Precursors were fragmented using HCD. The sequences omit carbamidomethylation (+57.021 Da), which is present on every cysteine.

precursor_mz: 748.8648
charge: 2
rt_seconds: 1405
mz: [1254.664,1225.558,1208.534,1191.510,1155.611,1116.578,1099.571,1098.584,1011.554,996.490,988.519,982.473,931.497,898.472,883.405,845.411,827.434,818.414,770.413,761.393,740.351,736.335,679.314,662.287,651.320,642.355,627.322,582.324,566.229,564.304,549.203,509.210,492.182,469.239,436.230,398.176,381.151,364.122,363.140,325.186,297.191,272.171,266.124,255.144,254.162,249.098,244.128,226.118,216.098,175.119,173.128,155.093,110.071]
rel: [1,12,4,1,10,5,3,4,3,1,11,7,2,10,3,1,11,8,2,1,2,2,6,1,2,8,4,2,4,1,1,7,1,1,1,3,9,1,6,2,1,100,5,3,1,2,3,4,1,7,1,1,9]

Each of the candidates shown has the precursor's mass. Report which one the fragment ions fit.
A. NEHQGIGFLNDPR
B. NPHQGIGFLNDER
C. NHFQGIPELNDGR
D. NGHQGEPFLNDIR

A

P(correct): 0.99
Peak assignments: y1 175.119, y2 272.171, y6 761.393, y7 818.414, y8 931.497, y9 988.519, y10 1116.578, y11^2 627.322, b3 381.151, b4 509.210, b5 566.229, b6 679.314, b7 736.335, b8 883.405, b9 996.490, b11 1225.558, y2-H2O 254.162, y2-NH3 255.144, b3-H2O 363.140, b3-NH3 364.122, b4-NH3 492.182, b5-NH3 549.203, b6-NH3 662.287, b11-NH3 1208.534, a2 216.098, a6 651.320, prec-NH3^2 740.351, int HQ 266.124, int HQGI 436.230, immonium H 110.071